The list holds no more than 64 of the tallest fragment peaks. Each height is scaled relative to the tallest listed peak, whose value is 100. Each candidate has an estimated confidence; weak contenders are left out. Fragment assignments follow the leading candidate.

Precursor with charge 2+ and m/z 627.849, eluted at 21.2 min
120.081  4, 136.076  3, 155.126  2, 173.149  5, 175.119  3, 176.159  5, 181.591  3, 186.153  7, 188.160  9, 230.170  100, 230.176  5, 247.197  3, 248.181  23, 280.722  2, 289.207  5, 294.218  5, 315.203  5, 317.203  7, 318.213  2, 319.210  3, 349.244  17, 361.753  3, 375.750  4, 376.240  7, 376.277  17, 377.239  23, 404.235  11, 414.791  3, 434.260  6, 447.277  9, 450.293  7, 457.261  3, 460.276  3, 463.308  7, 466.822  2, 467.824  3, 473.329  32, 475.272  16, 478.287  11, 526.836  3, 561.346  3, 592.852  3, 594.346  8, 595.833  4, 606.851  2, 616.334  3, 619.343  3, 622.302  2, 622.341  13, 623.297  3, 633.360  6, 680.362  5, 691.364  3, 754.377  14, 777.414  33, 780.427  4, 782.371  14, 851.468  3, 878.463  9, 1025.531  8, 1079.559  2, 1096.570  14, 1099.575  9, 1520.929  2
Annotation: {"y1 +K(tmt)": 376.28, "y2 +P": 473.33, "y3 +C(cam)": 633.36, "y4 +F": 780.43, "y5 +A": 851.47, "b1 +(tmt)-S": 317.20, "b2 +S": 404.24, "b3 +A": 475.27, "b4 +F": 622.34, "b5 +C(cam)": 782.37, "y3-NH3": 616.33, "b3-H2O": 457.26, "a1": 289.21, "a2": 376.24, "a3": 447.28, "a4": 594.35, "a5": 754.38, "precursor-NH3^2": 619.34, "immonium F": 120.08, "intact tag": 230.17}
Interpretation: (tmt)-SSAFC(cam)PK(tmt)
Conf.: firm
Mods: a TMT 6/10/11-plex tag on the N-terminus, carbamidomethylation on C5 and a TMT 6/10/11-plex tag on K7 | Molecular formula: C50[13C]8H93N11[15N]2O15S | Theoretical neutral mass: 1253.6844 Da | Precursor neutral mass: 1253.683 Da | Order not shown by the fragments: none

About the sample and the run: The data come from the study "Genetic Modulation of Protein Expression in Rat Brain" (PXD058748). Taxonomy: Rattus norvegicus. Conditions of this sample: material: whole brain. Proteins were cut into peptides with trypsin. How were the spectra acquired? On Orbitrap Fusion, using HCD.